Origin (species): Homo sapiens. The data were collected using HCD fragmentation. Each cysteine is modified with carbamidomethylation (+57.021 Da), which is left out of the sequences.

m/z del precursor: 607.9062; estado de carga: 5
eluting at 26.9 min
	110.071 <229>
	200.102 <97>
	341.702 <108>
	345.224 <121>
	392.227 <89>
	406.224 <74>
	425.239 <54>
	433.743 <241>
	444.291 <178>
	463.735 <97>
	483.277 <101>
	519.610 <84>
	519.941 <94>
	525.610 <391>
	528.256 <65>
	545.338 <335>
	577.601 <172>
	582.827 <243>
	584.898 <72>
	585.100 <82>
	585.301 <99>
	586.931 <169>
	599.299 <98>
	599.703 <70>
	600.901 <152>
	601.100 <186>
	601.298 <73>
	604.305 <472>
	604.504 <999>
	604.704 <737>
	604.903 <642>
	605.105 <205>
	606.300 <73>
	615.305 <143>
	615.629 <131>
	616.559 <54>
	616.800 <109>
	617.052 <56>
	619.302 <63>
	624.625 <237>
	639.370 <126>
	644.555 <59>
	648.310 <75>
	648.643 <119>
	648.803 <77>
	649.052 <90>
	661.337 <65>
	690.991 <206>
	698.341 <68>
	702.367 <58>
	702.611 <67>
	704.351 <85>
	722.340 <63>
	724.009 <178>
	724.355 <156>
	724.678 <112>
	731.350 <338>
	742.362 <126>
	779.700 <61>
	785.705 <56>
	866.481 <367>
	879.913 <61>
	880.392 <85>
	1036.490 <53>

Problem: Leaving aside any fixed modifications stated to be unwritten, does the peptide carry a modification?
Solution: Negative.

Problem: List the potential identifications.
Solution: DNTRKPVDEYKDCHLAQVPSHTVVAR
How sure: 99%

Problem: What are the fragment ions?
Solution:
110.07	imm H
200.10	int. AQ
341.70	y6²⁺
345.22	y3
406.22	b7²⁺
433.74	y8²⁺
444.29	y4
463.74	b8²⁺
483.28	y9²⁺
525.61	y14³⁺
528.26	b9²⁺
545.34	y5
582.83	y11²⁺
584.90	y25⁵⁺
585.10	y25⁵⁺+i
585.30	y25⁵⁺+2i
586.93	b14³⁺
604.31	prec-H2O⁵⁺
604.50	prec-NH3⁵⁺
604.70	prec-NH3⁵⁺+i
604.90	prec-NH3⁵⁺+2i
605.11	prec-NH3⁵⁺+3i
624.63	b15³⁺
639.37	y12²⁺
648.31	b16³⁺
648.64	b16³⁺+i
690.99	b17³⁺
722.34	b12-H2O²⁺
724.01	b18³⁺
731.35	b12²⁺
742.36	y19³⁺
866.48	y8